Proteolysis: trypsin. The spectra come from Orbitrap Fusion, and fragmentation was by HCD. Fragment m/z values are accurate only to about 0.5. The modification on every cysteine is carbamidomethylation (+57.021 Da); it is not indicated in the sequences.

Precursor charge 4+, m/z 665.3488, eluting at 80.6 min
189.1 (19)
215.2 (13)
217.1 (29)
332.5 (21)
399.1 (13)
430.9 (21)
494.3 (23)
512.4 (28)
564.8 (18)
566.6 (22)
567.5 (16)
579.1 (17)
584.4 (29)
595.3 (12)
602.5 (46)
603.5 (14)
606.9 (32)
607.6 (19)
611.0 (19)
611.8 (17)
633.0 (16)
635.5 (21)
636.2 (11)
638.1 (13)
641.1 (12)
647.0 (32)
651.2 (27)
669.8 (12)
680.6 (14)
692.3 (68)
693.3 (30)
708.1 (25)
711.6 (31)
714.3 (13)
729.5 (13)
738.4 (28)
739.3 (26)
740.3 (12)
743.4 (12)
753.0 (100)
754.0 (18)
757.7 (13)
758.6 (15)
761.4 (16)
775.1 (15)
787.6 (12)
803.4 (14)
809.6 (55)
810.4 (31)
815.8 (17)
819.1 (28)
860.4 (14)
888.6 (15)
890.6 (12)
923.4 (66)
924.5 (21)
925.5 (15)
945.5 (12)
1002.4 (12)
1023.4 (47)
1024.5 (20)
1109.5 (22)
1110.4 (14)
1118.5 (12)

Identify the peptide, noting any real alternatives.
LRDHGIPAYPTAEQSVNAMIALYK, firm

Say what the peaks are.
b6 (692.3); y8 (923.4); b9 (1023.4); b12++ (647.0); b13++ (711.6); b6 13C (693.3); y6 (738.4); b9++ (512.4); b15++ (819.1); y4 (494.3); y10 (1109.5); b8++ (430.9); y8 13C (924.5); b9 13C (1024.5); y10 13C (1110.4); b8 (860.4); b21++ (1118.5)

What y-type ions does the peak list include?
y4, y6, y8 and y10.

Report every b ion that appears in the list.
b6, b8, b9, b12, b13, b15 and b21.